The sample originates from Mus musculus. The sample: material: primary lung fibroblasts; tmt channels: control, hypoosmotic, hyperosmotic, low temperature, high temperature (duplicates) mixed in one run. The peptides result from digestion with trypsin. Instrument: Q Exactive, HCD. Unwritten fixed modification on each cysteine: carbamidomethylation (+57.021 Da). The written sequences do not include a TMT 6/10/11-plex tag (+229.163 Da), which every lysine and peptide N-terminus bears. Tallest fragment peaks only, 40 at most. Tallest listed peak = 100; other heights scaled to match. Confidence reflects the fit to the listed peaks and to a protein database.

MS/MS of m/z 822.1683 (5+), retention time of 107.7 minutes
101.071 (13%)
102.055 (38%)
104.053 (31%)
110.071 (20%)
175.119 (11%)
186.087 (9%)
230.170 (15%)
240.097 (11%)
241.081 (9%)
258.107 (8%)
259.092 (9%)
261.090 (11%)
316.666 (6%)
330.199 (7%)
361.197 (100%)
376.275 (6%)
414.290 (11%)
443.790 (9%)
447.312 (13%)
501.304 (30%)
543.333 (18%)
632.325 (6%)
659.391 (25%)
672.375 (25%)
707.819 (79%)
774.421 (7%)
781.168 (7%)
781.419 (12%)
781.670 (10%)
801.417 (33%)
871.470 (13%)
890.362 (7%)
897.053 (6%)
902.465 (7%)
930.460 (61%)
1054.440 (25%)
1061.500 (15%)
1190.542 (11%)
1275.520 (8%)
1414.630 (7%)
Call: ALEEEEMEQVGQAEHLEEEHDPSPEEQDRDWR via the M+1 peak
ID confidence: probable, 90%
Modifications: only the fixed ones; Molecular formula: C168[13C]4H258N47[15N]O67S; Calculated mass: 4104.8082 Da; Explained intensity: 76%; Cleavages seen: 12 of 31; Source protein: Golgi integral membrane protein 4 (Golim4, Q8BXA1); Position in protein: 306-337; Order not fixed by the main ion series: A1-L2, Q9-V10, G11-D21, P22-D28, R29-D30
Peak labels:
imm. Q: 101.071
imm. E: 102.055
imm. M: 104.053
imm. H: 110.071
y1: 175.119
internal-GQ: 186.087
intact tag: 230.170
internal-EQ-H2O: 240.097
internal-EE-H2O: 241.081
internal-EQ: 258.107
internal-EE: 259.092
internal-EM: 261.090
y4 2+: 316.666
y2: 361.197
b2: 414.290
b3: 543.333
y4: 632.325
b4: 672.375
y11 2+: 707.819
b5: 801.417
y22 3+: 897.053
a6: 902.465
b6: 930.460
b7: 1061.500
b8: 1190.542
y11: 1414.630